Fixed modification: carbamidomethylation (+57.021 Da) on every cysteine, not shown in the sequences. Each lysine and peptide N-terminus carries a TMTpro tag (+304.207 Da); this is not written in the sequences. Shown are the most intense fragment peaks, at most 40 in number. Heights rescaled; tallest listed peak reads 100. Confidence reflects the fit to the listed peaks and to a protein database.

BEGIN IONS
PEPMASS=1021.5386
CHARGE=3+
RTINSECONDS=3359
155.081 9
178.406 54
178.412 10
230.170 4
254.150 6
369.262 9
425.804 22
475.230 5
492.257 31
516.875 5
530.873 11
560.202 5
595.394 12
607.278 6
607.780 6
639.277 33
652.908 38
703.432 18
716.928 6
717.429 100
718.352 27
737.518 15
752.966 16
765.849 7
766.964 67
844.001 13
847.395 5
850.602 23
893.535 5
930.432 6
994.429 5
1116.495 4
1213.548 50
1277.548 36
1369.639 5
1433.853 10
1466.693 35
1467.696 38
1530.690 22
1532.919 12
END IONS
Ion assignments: 492.26: y4 | 718.35: y6 | 847.40: y7 | 994.43: y8 | 1277.55: y11 | 639.28: y11^2 | 1530.69: y14 | 765.85: y14^2 | 737.52: b1 | 369.26: b1^2 | 850.60: b2 | 425.80: b2^2 | 530.87: b4^2 | 595.39: b5^2 | 652.91: b6^2 | 1433.85: b7 | 717.43: b7^2 | 1532.92: b8 | 766.96: b8^2 | 844.00: b10^2 | 893.54: b11^2 | 475.23: y4-NH3 | 930.43: y8-CH4SO | 1116.50: y10-CH4SO | 1213.55: y11-CH4SO | 607.28: y11-CH4SO^2 | 1369.64: y13-CH4SO | 1466.69: y14-CH4SO | 155.08: int. PG | 254.15: int. VPG | 560.20: int. PGEM[Oxidation]E | 607.78: y11-CH4SO^2 iso1 | 1467.70: y14-CH4SO iso1
Top hit: KIPLEDEVPGVPGEM[Oxidation]EPEPGYR (99%)
Elemental formula: C124[13C]14H218N28[15N]4O43S
Intensity explained: 86%
Bond coverage: 13 of 21
Protein match: Chromodomain-helicase-DNA-binding protein 3 (CHD3, Q12873)
Residues: 1614-1635
Protein's organism: Homo sapiens
Neutral mass: 3061.594 Da
Order not fixed by the main ion series: P3-L4, P9-G10, P12-E14, P17-E18, P19-R22

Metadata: Sample source (organism): Homo sapiens. enzyme=trypsin. How were the spectra acquired? On Orbitrap Fusion Lumos, using HCD.